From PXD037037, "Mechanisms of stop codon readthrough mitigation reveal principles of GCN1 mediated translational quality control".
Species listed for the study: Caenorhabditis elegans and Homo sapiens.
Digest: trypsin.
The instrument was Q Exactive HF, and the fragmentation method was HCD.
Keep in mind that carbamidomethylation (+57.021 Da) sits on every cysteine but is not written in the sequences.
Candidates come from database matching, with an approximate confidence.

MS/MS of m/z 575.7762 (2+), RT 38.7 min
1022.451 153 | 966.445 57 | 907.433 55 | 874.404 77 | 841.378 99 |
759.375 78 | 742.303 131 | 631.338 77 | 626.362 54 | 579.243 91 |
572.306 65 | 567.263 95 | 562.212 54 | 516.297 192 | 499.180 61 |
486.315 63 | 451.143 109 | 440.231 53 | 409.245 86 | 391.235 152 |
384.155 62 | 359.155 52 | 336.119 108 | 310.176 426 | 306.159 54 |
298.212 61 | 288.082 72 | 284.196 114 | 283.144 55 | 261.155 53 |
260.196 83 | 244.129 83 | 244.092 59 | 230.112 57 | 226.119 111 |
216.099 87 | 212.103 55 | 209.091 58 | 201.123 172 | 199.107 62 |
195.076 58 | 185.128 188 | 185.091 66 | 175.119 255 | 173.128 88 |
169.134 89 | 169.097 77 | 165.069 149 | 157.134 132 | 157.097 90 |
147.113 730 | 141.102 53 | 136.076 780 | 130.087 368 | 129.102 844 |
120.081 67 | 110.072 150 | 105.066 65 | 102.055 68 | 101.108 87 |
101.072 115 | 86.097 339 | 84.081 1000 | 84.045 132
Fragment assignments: 147.113 y(1), 310.176 y(2), 409.245 y(3), 572.306 y(4), 907.433 y(7), 1022.451 y(8), 244.129 b(2), 359.155 b(3), 579.243 b(5), 742.303 b(6), 841.378 b(7), 129.102 y(1)-H2O, 130.087 y(1)-NH3, 391.235 y(3)-H2O, 226.119 b(2)-H2O, 562.212 b(5)-NH3, 101.108 a(1), 567.263 precursor-NH3++, 288.082 int(DDG), 336.119 int(DGY), 384.155 int(GYY), 451.143 int(DDGY), 499.180 int(DGYY), 84.081 imm K-NH3, 136.076 imm Y
Candidates:
1) KDDGYYVYK	99%
Formula: C54H75N11O17
Calculated monoisotopic mass: 1149.5342 Da
Error: +3.1 ppm
Intensity explained: 61%
Cleavages seen: 7 of 8
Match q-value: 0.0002
Protein: Glucosidase II subunit alpha (aagr-3, Q20239)
Residues: 447-455
Order not shown by the fragments: G4-Y5